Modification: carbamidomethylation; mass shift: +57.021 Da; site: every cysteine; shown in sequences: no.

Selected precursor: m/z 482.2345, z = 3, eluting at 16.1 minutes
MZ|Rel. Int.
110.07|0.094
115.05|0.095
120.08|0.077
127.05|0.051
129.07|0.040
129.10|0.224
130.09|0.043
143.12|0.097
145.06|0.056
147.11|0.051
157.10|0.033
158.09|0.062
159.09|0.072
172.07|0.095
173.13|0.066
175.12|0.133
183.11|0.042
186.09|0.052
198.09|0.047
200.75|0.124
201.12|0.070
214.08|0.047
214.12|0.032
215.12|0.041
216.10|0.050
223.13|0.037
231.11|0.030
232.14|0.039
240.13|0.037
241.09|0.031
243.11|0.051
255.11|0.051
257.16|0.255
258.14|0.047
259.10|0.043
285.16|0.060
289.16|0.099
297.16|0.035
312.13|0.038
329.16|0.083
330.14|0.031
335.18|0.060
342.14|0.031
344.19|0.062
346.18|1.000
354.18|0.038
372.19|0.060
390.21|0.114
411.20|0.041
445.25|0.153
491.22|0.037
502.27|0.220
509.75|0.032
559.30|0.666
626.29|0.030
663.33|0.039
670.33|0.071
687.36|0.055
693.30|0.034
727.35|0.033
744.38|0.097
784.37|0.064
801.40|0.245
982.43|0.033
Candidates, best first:
- GGGLSGSQGGQGGVGGGR: 99%
Molecular formula: C55H93N23O23 | Theoretical neutral mass: 1443.6815 Da | Error: +0.1 ppm | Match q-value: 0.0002 | Protein's organism: Tenebrio molitor | Residues whose order the peaks leave open: G6-Q8, G10-Q11
Explained peaks: 115.05 [b2]; 127.05 [int(SG-18)]; 129.10 [int(GV-28)]; 145.06 [int(SG)]; 157.10 [int(GV)]; 158.09 [y1-17]; 172.07 [b3]; 173.13 [int(LS-28)]; 175.12 [y1]; 183.11 [int(LS-18)]; 186.09 [int(QG)]; 198.09 [int(SQ-18)]; 201.12 [int(LS)]; 214.12 [int(GGV)]; 215.12 [y2-17]; 216.10 [int(SQ)]; 223.13 [y5(2+)]; 232.14 [y2]; 243.11 [int(QGG)]; 257.16 [a4]; 285.16 [b4]; 289.16 [y3]; 329.16 [y4-17]; 330.14 [int(GSQG)]; 344.19 [a5]; 346.18 [y4]; 354.18 [b5-18]; 372.19 [b5]; 445.25 [y5]; 502.27 [y6]; 559.30 [y7]; 626.29 [b8-18]; 670.33 [y8-17]; 727.35 [y9-17]; 744.38 [y9]; 784.37 [y10-17]; 801.40 [y10]; 982.43 [b13-18]

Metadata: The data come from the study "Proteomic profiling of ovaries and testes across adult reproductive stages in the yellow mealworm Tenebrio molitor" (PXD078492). Organism: Tenebrio molitor. The sample: material: ovary; time: 1 days post-eclosion. The proteins were cleaved with trypsin. Tandem mass spectra were obtained on Q Exactive HF by means of HCD fragmentation.